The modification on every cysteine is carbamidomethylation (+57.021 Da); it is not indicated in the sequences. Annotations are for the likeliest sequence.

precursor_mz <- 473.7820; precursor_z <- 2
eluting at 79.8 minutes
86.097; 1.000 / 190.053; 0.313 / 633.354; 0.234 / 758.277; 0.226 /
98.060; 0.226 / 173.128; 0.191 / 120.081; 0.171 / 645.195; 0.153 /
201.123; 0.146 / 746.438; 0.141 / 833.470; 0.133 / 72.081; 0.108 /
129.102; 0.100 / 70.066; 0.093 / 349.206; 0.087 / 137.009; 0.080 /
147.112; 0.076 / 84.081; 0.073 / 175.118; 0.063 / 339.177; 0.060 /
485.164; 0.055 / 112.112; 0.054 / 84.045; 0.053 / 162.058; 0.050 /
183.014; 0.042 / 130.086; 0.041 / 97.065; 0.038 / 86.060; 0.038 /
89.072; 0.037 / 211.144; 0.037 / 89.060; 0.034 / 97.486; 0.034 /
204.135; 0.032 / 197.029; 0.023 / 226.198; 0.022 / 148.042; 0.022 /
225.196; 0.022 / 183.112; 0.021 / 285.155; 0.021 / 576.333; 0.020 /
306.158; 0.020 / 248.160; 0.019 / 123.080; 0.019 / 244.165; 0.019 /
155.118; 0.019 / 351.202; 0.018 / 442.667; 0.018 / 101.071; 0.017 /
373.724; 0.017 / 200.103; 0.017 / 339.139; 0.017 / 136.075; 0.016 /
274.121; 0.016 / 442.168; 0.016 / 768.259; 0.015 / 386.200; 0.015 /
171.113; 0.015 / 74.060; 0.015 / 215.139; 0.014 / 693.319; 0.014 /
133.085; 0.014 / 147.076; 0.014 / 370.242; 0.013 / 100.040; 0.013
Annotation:
147.11 → y1 +K
248.16 → y2 +T
349.21 → y3 +T
576.33 → y5 +NI
633.35 → y6 +G
746.44 → y7 +I
373.72 → y7²⁺
833.47 → y8 +S
201.12 → b2 +LS
129.10 → y1-H2O
130.09 → y1-NH3
183.11 → b2-H2O
173.13 → a2
171.11 → int IG
215.14 → int IT
285.16 → int IGN
386.20 → int GNIT
74.06 → imm T
84.08 → imm K-NH3
86.10 → imm L/I
Match: LSIGNITTK, 99%
Calculated mass: 945.5495 Da | Mass error: -0.1 ppm | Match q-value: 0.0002 | Source protein: Adaptin ear-binding coat-associated protein 1 (NECAP1, F7DZS2) | Taxon: Macaca mulatta | Neutral mass: 945.549 Da | Order not fixed by the main ion series: N5-I6

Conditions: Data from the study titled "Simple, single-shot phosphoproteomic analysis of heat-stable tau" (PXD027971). The study's record names Macaca mulatta and Rattus norvegicus. Enzyme: trypsin. Recorded on Q Exactive.